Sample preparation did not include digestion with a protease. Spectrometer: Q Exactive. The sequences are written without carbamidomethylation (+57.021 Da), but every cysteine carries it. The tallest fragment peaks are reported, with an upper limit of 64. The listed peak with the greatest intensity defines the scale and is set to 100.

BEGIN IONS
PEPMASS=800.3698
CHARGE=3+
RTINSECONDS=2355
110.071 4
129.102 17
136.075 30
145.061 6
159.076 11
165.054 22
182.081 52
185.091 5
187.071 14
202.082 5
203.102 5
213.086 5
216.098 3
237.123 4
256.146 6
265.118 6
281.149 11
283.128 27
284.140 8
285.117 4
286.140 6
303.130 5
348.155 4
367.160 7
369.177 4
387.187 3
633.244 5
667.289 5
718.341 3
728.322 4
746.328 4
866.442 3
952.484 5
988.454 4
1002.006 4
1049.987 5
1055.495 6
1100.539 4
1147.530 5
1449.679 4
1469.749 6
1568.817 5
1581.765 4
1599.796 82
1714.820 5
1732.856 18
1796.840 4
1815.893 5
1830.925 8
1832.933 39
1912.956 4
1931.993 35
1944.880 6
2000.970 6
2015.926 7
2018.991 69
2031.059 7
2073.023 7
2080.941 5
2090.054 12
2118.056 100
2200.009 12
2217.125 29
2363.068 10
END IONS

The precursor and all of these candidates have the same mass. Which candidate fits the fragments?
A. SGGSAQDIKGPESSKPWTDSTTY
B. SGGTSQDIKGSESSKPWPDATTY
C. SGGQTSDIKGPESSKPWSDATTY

SGGTSQDIKGSESSKPWPDATTY, listed as B. Count of matched b and y ions: 6 for A, 12 for B and 8 for C.

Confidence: very high, 99%
Assignments:
136.075: imm Y
145.061: b2
182.081: y1
202.082: b3
216.098: int(GGT)
265.118: y2-H2O
283.128: y2
285.117: b4-H2O
303.130: b4
633.244: b7
667.289: y6
728.322: b8-H2O
746.328: b8
1049.987: b21-H2O++
1147.530: b12
1449.679: b15
1944.880: b19
2015.926: b20
2200.009: b22-H2O